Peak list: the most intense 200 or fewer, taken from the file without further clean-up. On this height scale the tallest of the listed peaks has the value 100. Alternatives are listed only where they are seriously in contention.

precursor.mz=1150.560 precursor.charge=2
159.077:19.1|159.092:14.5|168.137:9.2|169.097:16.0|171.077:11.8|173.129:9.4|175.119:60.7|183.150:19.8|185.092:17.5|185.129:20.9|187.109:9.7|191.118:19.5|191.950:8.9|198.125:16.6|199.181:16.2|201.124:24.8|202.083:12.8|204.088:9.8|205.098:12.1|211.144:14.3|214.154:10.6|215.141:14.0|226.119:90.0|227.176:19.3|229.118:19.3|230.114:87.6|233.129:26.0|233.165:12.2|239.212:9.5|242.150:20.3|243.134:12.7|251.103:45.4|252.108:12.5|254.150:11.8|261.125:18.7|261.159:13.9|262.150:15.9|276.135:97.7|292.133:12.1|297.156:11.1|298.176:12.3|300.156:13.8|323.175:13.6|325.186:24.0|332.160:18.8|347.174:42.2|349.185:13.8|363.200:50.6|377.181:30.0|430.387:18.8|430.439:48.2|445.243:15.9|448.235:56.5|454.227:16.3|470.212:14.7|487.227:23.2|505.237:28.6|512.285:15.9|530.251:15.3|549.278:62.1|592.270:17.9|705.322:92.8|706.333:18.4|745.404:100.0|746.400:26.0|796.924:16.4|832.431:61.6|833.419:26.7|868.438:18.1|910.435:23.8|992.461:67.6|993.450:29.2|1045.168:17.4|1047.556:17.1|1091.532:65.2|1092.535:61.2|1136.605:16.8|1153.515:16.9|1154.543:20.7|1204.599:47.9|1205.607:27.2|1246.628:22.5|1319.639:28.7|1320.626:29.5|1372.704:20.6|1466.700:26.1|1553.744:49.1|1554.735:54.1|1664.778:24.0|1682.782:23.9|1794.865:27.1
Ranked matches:
1. SAAFQIQSFDIVC(+57.02)SPVWTSR picked at isotope +1	probable, 85%
Modified residues: carbamidomethylation on C13 | Calculated mass: 2298.1103 Da | Observed mass: 2299.105 Da (M+1 peak)
Interpreted peaks:
- 159.077: b2
- 159.092: W immonium
- 175.119: y1
- 185.092: SP internal
- 201.124: DI-CO internal
- 214.154: QI-CO internal
- 229.118: DI internal
- 230.114: b3
- 242.150: QI internal
- 262.150: y2
- 276.135: FQ internal
- 347.174: AFQ internal
- 349.185: a4
- 363.200: y3
- 377.181: b4
- 487.227: b5-H2O
- 505.237: b5
- 549.278: y4
- 745.404: y6
- 746.400: y6 isotope
- 832.431: y7
- 833.419: b8
- 992.461: y8
- 1091.532: y9
- 1092.535: y9 isotope
- 1319.639: y11
- 1466.700: y12
- 1553.744: y13
- 1554.735: b14
- 1664.778: y14-NH3
- 1794.865: y15

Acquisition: Organism(s): Homo sapiens. Recorded for this sample: material: eutopic endometrial stromal cells; clinical group: control (no endometriosis); method: SILAC spike-in standard, Q Exactive LC-MS/MS. Peptides were generated by digestion with trypsin. Fragmentation method: HCD.